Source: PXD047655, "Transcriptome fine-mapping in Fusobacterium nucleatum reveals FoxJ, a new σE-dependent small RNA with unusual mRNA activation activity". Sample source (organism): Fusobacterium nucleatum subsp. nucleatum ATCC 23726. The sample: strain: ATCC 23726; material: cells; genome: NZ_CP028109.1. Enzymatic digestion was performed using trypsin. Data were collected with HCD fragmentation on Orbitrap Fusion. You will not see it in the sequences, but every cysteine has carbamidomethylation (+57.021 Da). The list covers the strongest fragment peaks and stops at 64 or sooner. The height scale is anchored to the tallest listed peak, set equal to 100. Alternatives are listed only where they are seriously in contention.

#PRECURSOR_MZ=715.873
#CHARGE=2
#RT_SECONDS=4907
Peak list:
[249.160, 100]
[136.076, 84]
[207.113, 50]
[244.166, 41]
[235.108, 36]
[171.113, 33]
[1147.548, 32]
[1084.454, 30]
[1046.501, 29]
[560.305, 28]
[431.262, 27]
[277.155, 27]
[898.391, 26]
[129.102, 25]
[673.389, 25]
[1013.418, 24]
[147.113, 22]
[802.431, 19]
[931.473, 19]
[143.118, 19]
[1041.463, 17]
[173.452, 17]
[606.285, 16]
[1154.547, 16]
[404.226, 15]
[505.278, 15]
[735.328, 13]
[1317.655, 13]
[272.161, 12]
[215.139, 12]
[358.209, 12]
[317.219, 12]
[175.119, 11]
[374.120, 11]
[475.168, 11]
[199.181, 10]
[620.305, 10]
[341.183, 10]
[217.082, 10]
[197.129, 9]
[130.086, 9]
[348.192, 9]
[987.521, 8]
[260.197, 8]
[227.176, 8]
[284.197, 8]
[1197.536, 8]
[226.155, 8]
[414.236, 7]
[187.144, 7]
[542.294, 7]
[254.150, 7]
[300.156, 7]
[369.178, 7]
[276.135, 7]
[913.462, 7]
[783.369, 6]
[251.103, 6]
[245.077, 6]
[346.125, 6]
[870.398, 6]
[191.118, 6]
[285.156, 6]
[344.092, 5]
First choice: IGLTDEEIENGLK
Reliability: high
Other candidates: none close
Mods: none; Backbone bonds with an ion: 12 of 12; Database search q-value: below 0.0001; Source protein: UDP-N-acetylmuramoyl-tripeptide--D-alanyl-D-alanine ligase (murF, D5RBB5); Position in protein: 458-470; Protein's organism: Fusobacterium nucleatum; Measured neutral mass: 1429.731 Da; Order not shown by the fragments: none
Assigned peaks: 129.102 (y1-H2O), 130.086 (y1-NH3), 143.118 (a2), 147.113 (y1), 171.113 (b2), 254.150 (int. GLT-H2O), 260.197 (y2), 272.161 (int. GLT), 284.197 (b3), 285.156 (int. NGL), 317.219 (y3), 346.125 (int. TDE), 374.120 (int. DEE), 414.236 (y4-NH3), 431.262 (y4), 475.168 (int. TDEE), 542.294 (y5-H2O), 560.305 (y5), 673.389 (y6), 802.431 (y7), 913.462 (y8-H2O), 931.473 (y8), 1046.501 (y9), 1147.548 (y10), 1317.655 (y12)
Further peaks fit a co-eluting peptide: YILGNSYDFNPK [z=2] - 244.166 (y2), 277.155 (b2), 358.209 (y3), 505.278 (y4), 620.305 (y5), 783.369 (y6), 870.398 (y7), 1041.463 (y9), 1154.547 (y10)